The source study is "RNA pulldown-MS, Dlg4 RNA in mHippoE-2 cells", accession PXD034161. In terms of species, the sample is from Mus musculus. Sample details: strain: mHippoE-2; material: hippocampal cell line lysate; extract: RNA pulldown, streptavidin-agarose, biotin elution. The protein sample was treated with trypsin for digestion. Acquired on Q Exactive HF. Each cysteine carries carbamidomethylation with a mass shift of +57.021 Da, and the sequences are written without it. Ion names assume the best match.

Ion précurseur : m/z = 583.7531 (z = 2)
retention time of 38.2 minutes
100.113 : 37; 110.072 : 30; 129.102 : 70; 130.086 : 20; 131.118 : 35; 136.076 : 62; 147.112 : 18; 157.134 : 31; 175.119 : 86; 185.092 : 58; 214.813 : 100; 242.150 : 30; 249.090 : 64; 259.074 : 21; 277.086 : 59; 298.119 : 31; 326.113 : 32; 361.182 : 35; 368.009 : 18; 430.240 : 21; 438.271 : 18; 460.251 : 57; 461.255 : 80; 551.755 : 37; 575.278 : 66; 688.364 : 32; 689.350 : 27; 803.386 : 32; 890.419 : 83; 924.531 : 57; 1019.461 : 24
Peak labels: 175.119 is y1 +R, 361.182 is y3 +AD, 460.251 is y4 +V, 575.278 is y5 +D, 688.364 is y6 +L, 803.386 is y7 +D, 890.419 is y8 +S, 1019.461 is y9 +E, 277.086 is b2 +M(+15.99)E, 259.074 is b2-H2O, 249.090 is a2, 551.755 is parent-CH4SO²⁺
Assignment: M(+15.99)ESDLDVADR 99%
Chemical formula: C45H75N13O21S | Monoisotopic mass: 1165.4921 Da | Precursor error: -0.4 ppm | Intensity explained: 43% | Bond coverage: 8 of 9 | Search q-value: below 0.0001 | From protein: Synaptosomal-associated protein 47 (Snap47, Q8R570) | Species: Mus musculus | Observed mass: 1165.492 Da